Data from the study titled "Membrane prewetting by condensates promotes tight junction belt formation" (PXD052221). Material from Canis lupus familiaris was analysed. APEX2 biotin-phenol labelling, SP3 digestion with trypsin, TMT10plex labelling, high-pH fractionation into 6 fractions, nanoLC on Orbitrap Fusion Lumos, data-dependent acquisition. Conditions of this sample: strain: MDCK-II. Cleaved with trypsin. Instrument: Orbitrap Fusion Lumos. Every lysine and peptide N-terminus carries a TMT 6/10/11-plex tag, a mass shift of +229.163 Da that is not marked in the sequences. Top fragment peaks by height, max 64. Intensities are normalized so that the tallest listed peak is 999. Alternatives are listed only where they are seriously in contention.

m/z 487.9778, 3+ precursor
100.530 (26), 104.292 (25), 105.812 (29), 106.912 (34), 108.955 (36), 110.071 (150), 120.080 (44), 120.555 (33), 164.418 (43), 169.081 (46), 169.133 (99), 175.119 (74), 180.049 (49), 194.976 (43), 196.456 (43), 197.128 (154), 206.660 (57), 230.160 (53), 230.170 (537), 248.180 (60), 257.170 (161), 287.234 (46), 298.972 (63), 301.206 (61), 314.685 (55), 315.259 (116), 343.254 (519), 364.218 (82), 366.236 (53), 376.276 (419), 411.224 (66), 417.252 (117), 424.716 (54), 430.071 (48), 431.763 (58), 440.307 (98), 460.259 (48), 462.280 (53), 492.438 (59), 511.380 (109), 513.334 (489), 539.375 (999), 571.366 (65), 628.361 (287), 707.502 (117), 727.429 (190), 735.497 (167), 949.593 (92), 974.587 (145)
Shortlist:
1. LPVPVVDHK, 99%
Mods: only the fixed ones
Share of listed intensity explained: 77%
Backbone bonds with an ion: 7 of 8
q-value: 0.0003
Source protein: Tripartite motif-containing protein 3 (TRIM3, A0A8C0RF81)
Location: 374-382
Taxon: Canis lupus
Neutral mass: 1460.912 Da
Interpreted peaks: 376.276 = y1, 513.334 = y2, 257.170 = y2(2+), 628.361 = y3, 314.685 = y3(2+), 727.429 = y4, 364.218 = y4(2+), 462.280 = y6(2+), 343.254 = b1, 440.307 = b2, 539.375 = b3, 735.497 = b5, 949.593 = b7, 315.259 = a1, 511.380 = a3, 707.502 = a5, 169.133 = int PV-CO, 197.128 = int PV, 411.224 = int PVVD, 110.071 = imm(H), 230.170 = intact tag